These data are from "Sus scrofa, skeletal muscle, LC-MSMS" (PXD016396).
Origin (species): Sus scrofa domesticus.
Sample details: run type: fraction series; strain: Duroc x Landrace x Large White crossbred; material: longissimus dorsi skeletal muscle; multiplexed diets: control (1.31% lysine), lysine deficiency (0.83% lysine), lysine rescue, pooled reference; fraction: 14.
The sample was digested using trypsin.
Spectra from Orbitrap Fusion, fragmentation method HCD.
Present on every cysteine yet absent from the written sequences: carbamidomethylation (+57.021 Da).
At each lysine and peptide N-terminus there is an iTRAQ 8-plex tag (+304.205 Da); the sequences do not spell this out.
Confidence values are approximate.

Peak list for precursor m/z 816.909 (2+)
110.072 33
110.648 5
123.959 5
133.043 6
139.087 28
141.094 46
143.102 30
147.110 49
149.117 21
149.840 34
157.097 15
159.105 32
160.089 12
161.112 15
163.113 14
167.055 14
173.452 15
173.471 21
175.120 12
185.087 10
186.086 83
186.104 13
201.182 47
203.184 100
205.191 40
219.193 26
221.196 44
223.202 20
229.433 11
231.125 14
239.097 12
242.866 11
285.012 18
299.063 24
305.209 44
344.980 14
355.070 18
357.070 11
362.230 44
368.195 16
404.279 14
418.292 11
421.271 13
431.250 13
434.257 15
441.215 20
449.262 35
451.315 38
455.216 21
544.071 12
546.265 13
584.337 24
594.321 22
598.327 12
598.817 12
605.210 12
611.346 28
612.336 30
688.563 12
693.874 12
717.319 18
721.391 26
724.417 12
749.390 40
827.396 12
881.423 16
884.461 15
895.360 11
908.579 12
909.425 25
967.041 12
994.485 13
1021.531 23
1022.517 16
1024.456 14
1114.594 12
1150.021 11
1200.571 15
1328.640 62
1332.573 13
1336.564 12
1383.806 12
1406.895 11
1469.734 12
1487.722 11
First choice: GSYHCICK (confidence 90%)
Modifications: only the fixed ones | Molecular formula: C56[13C]14H113N19[15N]2O19S2 | Calculated monoisotopic mass: 1631.8373 Da | Intensity explained: 26% | Backbone bonds with an ion: 7 of 7
Labelled peaks: imm H 110.072 | imm C(cam) 133.043 | b1+ 362.230 | a2+ 421.271 | b2-H2O+ 431.250 | b2+ 449.262 | y1+ 451.315 | b5++ 455.216 | a3+ 584.337 | b3-H2O+ 594.321 | y2+ 611.346 | b3+ 612.336 | a4+ 721.391 | b4+ 749.390 | a5+ 881.423 | y4+ 884.461 | b5+ 909.425 | y5+ 1021.531 | b6+ 1022.517